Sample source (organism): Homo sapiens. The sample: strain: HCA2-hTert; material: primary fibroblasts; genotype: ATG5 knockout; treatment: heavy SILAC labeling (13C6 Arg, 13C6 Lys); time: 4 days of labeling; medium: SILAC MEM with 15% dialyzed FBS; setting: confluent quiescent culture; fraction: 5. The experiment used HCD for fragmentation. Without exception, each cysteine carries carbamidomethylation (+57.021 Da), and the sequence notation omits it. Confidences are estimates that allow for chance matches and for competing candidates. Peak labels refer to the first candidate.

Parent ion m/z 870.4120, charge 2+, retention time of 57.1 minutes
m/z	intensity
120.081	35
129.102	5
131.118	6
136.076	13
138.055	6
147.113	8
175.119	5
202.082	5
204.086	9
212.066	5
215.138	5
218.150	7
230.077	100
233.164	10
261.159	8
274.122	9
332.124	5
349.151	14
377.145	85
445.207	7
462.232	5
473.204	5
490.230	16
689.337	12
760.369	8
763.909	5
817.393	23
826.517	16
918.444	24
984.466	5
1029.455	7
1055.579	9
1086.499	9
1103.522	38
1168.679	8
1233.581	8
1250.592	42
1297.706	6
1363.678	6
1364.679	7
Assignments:
mz,ion
147.11,y1
218.15,y2
689.34,y6
760.37,y7
817.39,y8
918.44,y9
1103.52,y11
1250.59,y12
1363.68,y13
230.08,b2
377.15,b3
490.23,b4
129.10,y1-H2O
1086.50,y11-NH3
212.07,b2-H2O
473.20,b4-NH3
202.08,a2
349.15,a3
462.23,a4
233.16,int(FI-CO)
261.16,int(FI)
120.08,F immonium
1364.68,y13 isotope
Best hit: DNFIFGQTGAGNNWAK
Posterior probability: 99%
Alternatives: none
Modifications: none
Calculated monoisotopic mass: 1738.8063 Da
Mass error: +1.8 ppm
Share of listed intensity explained: 78%
Bond coverage: 10 of 15
From protein: Tubulin beta-6 chain (TUBB6, Q9BUF5)
Residues: 88-103
Stretches of unproven order: D1-N2, G6-Q7, G11-W14